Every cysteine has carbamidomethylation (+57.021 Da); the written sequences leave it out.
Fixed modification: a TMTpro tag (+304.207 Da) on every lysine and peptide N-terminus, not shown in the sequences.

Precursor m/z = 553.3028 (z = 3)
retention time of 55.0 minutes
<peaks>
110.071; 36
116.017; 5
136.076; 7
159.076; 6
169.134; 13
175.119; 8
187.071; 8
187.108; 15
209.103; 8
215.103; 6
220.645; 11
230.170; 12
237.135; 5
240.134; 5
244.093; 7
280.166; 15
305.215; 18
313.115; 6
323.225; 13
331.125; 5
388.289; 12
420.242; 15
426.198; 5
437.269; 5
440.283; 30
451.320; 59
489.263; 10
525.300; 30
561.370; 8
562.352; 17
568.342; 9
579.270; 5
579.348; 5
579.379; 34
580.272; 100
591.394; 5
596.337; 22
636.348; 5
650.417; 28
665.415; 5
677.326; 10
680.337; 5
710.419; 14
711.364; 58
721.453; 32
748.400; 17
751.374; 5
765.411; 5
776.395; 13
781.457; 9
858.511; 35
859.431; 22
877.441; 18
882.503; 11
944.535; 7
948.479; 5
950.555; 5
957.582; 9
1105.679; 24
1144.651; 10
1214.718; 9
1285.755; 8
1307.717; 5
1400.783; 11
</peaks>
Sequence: DCPVTAMQK
Est. probability: 99%
Modified residues: only the fixed ones
Theoretical neutral mass: 1656.8824 Da
Matched intensity: 38%
Cleavages seen: 8 of 8
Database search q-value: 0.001
From protein: Cyclic AMP-dependent transcription factor ATF-2 (Atf2, Q00969)
Position in protein: 399-407
Species: Rattus norvegicus
Stretches of unproven order: none
Labelled peaks:
451.320 → y1
579.379 → y2
710.419 → y3
781.457 → y4
882.503 → y5
420.242 → b1
580.272 → b2
677.326 → b3
776.395 → b4
877.441 → b5
948.479 → b6
561.370 → y2-H2O
562.352 → y2-NH3
859.431 → b5-H2O
748.400 → a4
305.215 → intact tag

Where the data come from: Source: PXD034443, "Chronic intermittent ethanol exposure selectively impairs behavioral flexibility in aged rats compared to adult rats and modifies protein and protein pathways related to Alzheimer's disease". organism=Rattus norvegicus. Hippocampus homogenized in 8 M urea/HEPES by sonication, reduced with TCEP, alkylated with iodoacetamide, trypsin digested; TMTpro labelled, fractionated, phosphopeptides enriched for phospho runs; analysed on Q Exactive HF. Recorded for this sample: material: hippocampus; time: young adult (8 weeks old at start); tmt mix: ethanol gavage and water gavage rats; fraction: 2. Enzyme used for proteolysis: trypsin. Spectra were acquired on Q Exactive HF.